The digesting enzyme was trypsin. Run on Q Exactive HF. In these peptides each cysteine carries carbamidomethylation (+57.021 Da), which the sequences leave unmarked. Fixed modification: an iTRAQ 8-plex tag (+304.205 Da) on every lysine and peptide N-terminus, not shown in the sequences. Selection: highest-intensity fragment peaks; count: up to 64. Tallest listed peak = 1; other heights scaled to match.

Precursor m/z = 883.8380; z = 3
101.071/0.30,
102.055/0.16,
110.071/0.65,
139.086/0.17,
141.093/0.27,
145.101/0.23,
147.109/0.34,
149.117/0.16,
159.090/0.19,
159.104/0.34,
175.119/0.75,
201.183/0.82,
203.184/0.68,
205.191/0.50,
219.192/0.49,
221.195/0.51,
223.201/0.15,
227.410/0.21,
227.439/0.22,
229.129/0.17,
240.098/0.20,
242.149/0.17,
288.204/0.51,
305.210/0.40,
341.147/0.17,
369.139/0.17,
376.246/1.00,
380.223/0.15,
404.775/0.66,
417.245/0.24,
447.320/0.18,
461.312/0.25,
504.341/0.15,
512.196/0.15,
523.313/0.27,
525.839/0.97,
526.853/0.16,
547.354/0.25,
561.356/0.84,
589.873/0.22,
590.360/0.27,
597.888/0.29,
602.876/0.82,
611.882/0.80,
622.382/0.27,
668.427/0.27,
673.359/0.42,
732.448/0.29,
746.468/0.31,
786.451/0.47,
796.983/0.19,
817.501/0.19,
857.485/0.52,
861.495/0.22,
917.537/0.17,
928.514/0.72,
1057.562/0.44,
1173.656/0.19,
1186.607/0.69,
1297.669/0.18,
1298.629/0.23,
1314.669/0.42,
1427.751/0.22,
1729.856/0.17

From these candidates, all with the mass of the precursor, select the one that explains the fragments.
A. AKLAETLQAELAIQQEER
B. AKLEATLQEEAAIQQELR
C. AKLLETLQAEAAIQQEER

B; AKLEATLQEEAAIQQELR. Compare the matched b and y ions: 12 for A, 21 for B and 5 for C.

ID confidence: secure
Fragment matches:
175.119 → y1+
288.204 → y2+
417.245 → y3+
673.359 → y5+
786.451 → y6+
857.485 → y7+
928.514 → y8+
1057.562 → y9+
1186.607 → y10+
1314.669 → y11+
1427.751 → y12+
376.246 → b1+
404.775 → b2++
461.312 → b3++
525.839 → b4++
561.356 → b5++
611.882 → b6++
668.427 → b7++
732.448 → b8++
796.983 → b9++
861.495 → b10++
602.876 → b6-H2O++
242.149 → int. LQ
746.468 → int. KLEA
101.071 → imm(Q)
102.055 → imm(E)
305.210 → cleaved tag